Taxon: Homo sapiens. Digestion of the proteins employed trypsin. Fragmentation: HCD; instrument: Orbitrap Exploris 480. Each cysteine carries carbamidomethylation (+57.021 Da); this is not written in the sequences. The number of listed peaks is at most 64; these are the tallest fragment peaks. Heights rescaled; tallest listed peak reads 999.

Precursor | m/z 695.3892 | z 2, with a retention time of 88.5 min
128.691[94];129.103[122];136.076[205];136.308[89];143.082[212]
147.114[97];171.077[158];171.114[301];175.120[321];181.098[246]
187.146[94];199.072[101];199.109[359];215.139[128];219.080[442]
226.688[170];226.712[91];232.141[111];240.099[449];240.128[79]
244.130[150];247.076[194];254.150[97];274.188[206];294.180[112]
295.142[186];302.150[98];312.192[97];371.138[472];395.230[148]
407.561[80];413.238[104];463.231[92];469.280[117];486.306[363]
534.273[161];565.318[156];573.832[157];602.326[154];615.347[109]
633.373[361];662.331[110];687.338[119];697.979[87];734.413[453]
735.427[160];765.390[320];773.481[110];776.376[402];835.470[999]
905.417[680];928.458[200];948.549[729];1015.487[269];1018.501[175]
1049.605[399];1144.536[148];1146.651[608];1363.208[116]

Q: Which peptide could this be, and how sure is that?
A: AATPTLTTFPTIR (confidence 0.99)

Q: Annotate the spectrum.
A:
835.470 → y7
948.549 → y8
1146.651 → y10
734.413 → y6
1049.605 → y9
486.306 → y4
633.373 → y5
175.120 → y1
143.082 → b2
573.832 → y10++
565.318 → y10-NH3++
244.130 → b3
469.280 → y4-NH3
294.180 → internal-PTL-H2O
615.347 → y11-H2O++
413.238 → internal-TPTL
312.192 → internal-PTL

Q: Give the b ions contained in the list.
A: b2 and b3.

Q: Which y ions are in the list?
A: y1, y4, y5, y6, y7, y8, y9 and y10.